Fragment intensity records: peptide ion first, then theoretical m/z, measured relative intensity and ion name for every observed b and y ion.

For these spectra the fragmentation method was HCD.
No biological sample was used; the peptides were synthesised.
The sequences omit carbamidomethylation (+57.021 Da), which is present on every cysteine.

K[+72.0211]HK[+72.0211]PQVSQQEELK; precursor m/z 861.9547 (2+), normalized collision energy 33
147.1128   69 y1
260.1969   42 y2
338.1823   436 b2
538.2984   302 b3
861.4312   1000 y7
960.4996   35 y8
1185.6110   366 y10
1385.7271   125 y11

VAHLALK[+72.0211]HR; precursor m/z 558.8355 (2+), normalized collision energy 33
171.1128   23 b2
175.1190   146 y1
308.1717   587 b3
312.1779   82 y2
348.7112   4 y5²⁺
405.2532   32 y6²⁺
421.2558   103 b4
471.7796   3 b8²⁺
473.7827   641 y7²⁺
492.2929   79 b5
509.3012   170 y8²⁺
512.2939   137 y3
605.3770   27 b6
625.3780   258 y4
696.4152   1000 y5
805.4930   29 b7
809.4992   797 y6
942.5519   11 b8
946.5581   109 y7
1017.5952   20 y8

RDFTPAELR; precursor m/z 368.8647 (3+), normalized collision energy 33
175.1190   681 y1
260.6294   14 b4²⁺
272.1353   1000 b2
288.2030   572 y2
293.1714   118 y5²⁺
417.2456   268 y3
419.2037   493 b3
488.2827   643 y4
520.2514   269 b4
585.3355   541 y5